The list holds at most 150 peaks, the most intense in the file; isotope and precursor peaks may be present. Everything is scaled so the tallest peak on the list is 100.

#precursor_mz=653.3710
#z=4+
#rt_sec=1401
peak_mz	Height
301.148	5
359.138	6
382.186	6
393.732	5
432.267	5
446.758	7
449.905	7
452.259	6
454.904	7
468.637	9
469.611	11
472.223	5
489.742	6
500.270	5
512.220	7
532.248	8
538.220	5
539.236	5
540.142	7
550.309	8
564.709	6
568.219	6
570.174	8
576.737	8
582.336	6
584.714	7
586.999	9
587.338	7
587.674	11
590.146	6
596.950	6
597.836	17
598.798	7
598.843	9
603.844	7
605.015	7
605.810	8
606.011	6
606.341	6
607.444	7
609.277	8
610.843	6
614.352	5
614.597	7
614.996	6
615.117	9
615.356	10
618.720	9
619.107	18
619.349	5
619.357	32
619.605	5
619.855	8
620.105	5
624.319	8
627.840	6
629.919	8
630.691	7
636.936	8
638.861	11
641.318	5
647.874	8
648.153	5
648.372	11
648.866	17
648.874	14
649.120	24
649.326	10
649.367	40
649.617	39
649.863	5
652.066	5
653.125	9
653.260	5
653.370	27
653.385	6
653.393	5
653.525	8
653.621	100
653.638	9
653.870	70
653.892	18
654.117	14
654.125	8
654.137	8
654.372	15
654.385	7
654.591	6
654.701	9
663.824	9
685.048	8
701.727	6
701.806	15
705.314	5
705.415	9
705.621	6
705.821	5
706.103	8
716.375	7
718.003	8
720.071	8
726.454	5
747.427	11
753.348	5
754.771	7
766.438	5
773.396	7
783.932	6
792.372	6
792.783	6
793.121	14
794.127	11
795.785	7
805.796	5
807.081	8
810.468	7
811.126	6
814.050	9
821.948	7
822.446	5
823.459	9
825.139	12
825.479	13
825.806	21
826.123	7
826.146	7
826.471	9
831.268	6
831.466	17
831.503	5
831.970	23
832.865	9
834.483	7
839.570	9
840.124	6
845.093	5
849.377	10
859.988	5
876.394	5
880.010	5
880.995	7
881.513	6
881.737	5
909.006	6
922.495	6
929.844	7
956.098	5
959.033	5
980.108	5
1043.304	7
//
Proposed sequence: HPFLTKAGPPASIVPLMRQHRTR (confidence 90%)
Formula: C117H192N38O28S
Monoisotopic mass: 2609.4489 Da
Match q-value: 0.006
Protein match: Serine/threonine-protein kinase PAK 4 (Pak4, Q8BTW9)
Residues: 571-593
Precursor neutral mass: 2609.455 Da
Residues whose order the peaks leave open: L4-A7, P10-A11, I13-V14, P15-H20, R21-R23
Peak assignments: 649.367 (parent-NH3 4+ 13C) | 649.617 (parent-NH3 4+ 13C2) | 619.357 (y(22) 4+ 13C) | 653.370 (parent 4+) | 649.120 (parent-NH3 4+) | 831.970 (y(14) 2+ 13C) | 619.107 (y(22) 4+) | 597.836 (y(9) 2+) | 831.466 (y(14) 2+) | 648.866 (parent-H2O 4+) | 793.121 (y(21) 3+ 13C) | 825.479 (y(22) 3+ 13C) | 825.139 (y(22) 3+) | 587.674 (y(15) 3+ 13C2) | 747.427 (y(12) 2+) | 469.611 (y(11) 3+) | 638.861 (y(10)-NH3 2+) | 586.999 (y(15) 3+) | 550.309 (b(11)-H2O 2+) | 619.855 (y(22) 4+ 13C3) | 587.338 (y(15) 3+ 13C) | 606.341 (y(16) 3+ 13C) | 382.186 (b(3)) | 606.011 (y(16) 3+) | 792.783 (y(21) 3+) | 880.010 (y(15) 2+) | 619.605 (y(22) 4+ 13C2) | 432.267 (y(3)) | 649.863 (parent-NH3 4+ 13C3)

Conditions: The sample was prepared from Mus musculus. Conditions of this sample: material: kidney; extract: endogenous peptide extract. Protease treatment was omitted before the peptides were measured. Recorded on timsTOF HT.